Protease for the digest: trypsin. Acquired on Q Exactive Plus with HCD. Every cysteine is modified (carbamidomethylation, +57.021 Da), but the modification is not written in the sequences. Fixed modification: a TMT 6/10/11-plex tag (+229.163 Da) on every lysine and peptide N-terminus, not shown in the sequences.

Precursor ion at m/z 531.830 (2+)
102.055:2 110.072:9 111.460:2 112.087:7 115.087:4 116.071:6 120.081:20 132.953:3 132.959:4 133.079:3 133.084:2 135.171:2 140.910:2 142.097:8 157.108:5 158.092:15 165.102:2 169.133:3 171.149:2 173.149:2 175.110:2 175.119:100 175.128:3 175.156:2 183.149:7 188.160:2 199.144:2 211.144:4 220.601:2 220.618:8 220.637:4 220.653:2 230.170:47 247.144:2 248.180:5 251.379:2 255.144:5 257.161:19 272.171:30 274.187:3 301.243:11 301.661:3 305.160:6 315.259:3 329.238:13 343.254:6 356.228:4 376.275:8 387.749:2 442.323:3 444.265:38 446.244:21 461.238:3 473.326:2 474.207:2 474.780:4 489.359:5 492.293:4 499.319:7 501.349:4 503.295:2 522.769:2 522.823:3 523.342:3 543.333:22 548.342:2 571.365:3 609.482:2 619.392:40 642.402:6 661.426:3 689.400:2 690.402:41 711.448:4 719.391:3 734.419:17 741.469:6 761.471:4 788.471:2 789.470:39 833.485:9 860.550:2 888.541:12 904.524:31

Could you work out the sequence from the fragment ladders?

From precursor m/z 531.830 and charge 2+, the neutral mass comes to 1061.645 Da.

Reading the y ions from the C-terminus, with water plus a proton (19.018) as the start:
y1 175.119: +156.101 = R
y2 274.187: +99.068 = V
y(n) 619.392: +345.205 = an unread stretch
y(n) 734.419: +115.027 = D
Step from the final y ion to the whole peptide (MH+): 328.23 = V with the terminal +229.16

b ions, from the N-terminus, starting at a proton (1.007):
b1 329.238: +328.231 = V with the terminal +229.16
b2 444.265: +115.027 = D
b3 543.333: +99.068 = V
b4 690.402: +147.069 = F
b5 789.470: +99.068 = V
b6 888.541: +99.071 = V
Remaining mass between the last b ion and MH+ - H2O: 156.10 = R

Spectrum assigned to VDVFVVR (calc. 1061.644 Da).

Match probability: 98%
Explained peaks: 175.119 y1, 274.187 y2, 619.392 y5, 734.419 y6, 329.238 b1, 444.265 b2, 543.333 b3, 690.402 b4, 789.470 b5, 888.541 b6, 157.108 y1-H2O, 158.092 y1-NH3, 257.161 y2-NH3, 356.228 y3-NH3, 503.295 y4-NH3, 301.243 a1, 761.471 a5, 522.823 p-H2O²⁺, 171.149 int VV-CO, 199.144 int VV, 247.144 int VF, 461.238 int DVFV, 112.087 immonium R-NH3, 120.081 immonium F, 230.170 intact tag